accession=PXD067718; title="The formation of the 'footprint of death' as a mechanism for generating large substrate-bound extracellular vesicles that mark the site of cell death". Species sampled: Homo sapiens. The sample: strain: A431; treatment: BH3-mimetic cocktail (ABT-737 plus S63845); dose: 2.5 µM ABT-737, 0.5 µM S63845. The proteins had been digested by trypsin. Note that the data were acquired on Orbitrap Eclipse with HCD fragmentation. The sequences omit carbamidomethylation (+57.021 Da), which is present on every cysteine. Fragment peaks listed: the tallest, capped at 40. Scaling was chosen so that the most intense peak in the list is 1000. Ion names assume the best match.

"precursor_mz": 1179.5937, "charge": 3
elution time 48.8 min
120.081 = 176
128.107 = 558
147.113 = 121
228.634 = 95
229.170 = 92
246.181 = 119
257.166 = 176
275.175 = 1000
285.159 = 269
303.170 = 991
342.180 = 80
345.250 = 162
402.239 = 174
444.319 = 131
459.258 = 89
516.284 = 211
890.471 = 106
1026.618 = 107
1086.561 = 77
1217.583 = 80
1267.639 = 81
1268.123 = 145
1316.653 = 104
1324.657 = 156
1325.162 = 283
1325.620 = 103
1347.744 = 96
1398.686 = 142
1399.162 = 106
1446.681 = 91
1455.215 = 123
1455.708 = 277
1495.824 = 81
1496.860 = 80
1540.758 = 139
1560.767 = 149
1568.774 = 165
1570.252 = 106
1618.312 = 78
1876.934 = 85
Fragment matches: 147.113 = y1+ | 246.181 = y2+ | 345.250 = y3+ | 444.319 = y4+ | 1026.618 = y10+ | 1347.744 = y13+ | 303.170 = b2+ | 402.239 = b3+ | 459.258 = b4+ | 516.284 = b5+ | 890.471 = b8+ | 285.159 = b2-H2O+ | 128.107 = a1+ | 275.175 = a2+ | 342.180 = int GGLN | 120.081 = imm(F)
Plausible peptides:
  (+42.01)-LFVGGLNFNTDEQALEDHFSSFGPISEVVVVK - 0.40
Precursor neutral mass: 3535.759 Da